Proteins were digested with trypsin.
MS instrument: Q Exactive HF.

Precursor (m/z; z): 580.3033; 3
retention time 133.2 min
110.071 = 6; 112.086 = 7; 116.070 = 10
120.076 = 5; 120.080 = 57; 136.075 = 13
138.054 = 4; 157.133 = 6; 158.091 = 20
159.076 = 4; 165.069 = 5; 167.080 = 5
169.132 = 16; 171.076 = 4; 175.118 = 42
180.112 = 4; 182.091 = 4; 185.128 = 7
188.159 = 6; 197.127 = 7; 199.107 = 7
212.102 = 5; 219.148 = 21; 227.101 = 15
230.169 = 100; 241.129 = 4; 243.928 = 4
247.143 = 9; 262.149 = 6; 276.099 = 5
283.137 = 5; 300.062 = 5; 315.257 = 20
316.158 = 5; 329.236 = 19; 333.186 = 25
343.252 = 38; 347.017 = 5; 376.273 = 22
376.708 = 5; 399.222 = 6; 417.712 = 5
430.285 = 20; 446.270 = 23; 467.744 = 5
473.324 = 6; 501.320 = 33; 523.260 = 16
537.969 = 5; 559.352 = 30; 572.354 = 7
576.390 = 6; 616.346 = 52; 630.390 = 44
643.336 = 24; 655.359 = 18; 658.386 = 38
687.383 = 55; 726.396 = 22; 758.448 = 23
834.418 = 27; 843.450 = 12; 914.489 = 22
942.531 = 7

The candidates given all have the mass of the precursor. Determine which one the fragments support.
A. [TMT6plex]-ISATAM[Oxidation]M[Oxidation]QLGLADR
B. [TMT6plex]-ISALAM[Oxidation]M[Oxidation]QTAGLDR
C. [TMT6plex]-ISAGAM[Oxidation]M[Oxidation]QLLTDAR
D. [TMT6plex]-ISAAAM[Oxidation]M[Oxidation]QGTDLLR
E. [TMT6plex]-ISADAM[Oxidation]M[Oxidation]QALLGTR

E, i.e. [TMT6plex]-ISADAM[Oxidation]M[Oxidation]QALLGTR. Per candidate, the matched b and y ions number 4 for A, 4 for B, 4 for C, 5 for D and 12 for E.

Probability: 99%
Interpreted peaks: 175.118 = y1 +R; 333.186 = y3 +GT; 446.270 = y4 +L; 559.352 = y5 +L; 630.390 = y6 +A; 758.448 = y7 +Q; 343.252 = b1 +[TMT6plex]-I; 430.285 = b2 +S; 501.320 = b3 +A; 616.346 = b4 +D; 687.383 = b5 +A; 834.418 = b6 +M[Oxidation]; 158.091 = y1-NH3; 316.158 = y3-NH3; 315.257 = a1; 473.324 = a3; 157.133 = internal-AL-CO; 159.076 = internal-SA; 185.128 = internal-AL; 276.099 = internal-M[Oxidation]Q; 112.086 = imm R-NH3; 230.169 = intact tag